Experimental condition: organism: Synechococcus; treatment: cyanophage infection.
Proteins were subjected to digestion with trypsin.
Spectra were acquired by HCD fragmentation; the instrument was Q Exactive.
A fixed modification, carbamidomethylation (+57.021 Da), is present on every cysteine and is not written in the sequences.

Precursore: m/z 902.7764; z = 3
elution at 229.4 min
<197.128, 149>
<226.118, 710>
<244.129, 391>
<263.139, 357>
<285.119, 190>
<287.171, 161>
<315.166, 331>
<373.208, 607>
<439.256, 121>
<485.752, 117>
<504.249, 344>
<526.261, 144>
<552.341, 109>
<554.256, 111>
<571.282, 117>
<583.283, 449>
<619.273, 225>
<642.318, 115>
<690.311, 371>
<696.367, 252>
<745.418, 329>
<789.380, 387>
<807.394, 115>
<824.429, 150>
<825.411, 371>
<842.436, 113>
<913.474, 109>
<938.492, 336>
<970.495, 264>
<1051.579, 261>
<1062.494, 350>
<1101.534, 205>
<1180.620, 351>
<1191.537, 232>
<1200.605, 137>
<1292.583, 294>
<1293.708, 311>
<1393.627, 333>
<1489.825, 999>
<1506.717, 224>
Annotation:
y3 373.208
y4 504.249
y5 619.273
y6 690.311
y7 789.380
y9 1062.494
y10 1191.537
y11 1292.583
y12 1393.627
y13 1506.717
b6 571.282
b7 642.318
b9 842.436
b10 913.474
b11 970.495
b12 1101.534
b13 1200.605
b6-NH3 554.256
b9-H2O 824.429
b9-NH3 825.411
First choice: SGLQNAASIAGMVLTTECIVADMPEK (confidence 99%)
Modifications: only the fixed ones
Formula: C113H192N30O40S3
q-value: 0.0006
Precursor neutral mass: 2705.307 Da